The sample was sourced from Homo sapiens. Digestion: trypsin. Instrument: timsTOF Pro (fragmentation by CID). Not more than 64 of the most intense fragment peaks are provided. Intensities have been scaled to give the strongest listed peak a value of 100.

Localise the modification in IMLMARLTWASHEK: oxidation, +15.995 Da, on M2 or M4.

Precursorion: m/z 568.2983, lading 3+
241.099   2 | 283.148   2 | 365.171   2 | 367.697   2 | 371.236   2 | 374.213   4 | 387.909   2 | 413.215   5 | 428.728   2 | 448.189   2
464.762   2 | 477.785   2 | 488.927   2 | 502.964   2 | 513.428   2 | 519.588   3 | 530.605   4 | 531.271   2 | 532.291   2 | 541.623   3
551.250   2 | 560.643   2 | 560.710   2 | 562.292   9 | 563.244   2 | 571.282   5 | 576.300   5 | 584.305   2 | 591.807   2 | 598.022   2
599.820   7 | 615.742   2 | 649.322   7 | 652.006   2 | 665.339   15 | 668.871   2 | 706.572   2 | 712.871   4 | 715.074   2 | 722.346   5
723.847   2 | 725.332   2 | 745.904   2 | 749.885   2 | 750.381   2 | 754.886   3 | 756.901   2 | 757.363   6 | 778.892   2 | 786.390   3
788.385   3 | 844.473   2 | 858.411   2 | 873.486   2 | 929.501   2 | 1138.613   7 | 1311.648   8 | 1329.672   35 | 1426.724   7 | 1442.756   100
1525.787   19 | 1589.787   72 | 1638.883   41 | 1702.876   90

The answer is M2, corresponding to IM(ox)LMARLTWASHEK. Evidence: y11^2 at 665.339, y11 at 1329.672 and y12 at 1442.756. Fits M2. Does not fit M4.

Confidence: secure, 99%
Peak annotations:
ion	m/z
b3	374.213
y3	413.215
b8-H2O^2	464.762
y13^3	530.605
precursor-H2O^3	562.292
y5	571.282
y10^2	599.820
y11^2	665.339
y12-H2O^2	712.871
y6	757.363
b13^2	778.892
y13-H2O^2	786.390
y7	858.411
b8-NH3	929.501
y11	1329.672
y12	1442.756
y13-CH4SO	1525.787
y13	1589.787
precursor	1702.876